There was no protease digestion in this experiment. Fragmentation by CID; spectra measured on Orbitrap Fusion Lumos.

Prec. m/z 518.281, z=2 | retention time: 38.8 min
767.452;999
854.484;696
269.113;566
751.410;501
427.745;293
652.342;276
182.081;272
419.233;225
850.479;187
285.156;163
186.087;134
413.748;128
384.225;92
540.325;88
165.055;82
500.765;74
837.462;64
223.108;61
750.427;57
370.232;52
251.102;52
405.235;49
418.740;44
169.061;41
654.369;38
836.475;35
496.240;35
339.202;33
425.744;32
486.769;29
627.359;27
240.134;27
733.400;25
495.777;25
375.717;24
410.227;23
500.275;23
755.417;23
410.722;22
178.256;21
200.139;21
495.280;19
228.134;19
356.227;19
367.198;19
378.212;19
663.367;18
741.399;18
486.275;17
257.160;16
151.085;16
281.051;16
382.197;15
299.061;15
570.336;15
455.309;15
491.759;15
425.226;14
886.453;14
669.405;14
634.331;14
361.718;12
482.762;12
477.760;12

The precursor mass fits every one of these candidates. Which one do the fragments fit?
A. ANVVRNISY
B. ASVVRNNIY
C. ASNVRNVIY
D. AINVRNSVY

Best fit: A
Ion types: b and y; matched: 17 for A, 7 for B, 5 for C and 6 for D.

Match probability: 99%
Explained peaks:
b7 767.452
b8 854.484
y2 269.113
y6 751.410
b8^2 427.745
y5 652.342
y1 182.081
b8-17^2 419.233
y7 850.479
b3 285.156
b2 186.087
b4 384.225
b5 540.325
b8-17 837.462
b7-17 750.427
y2-18 251.102
b8-18^2 418.740
b2-17 169.061
b6 654.369
b8-18 836.475
y4 496.240
y7^2 425.744
y6-18 733.400
b7-17^2 375.717
int NI-28 200.139
int NI 228.134
a4 356.227
b4-17 367.198
a3 257.160
y3 382.197
y5-18 634.331
y8^2 482.762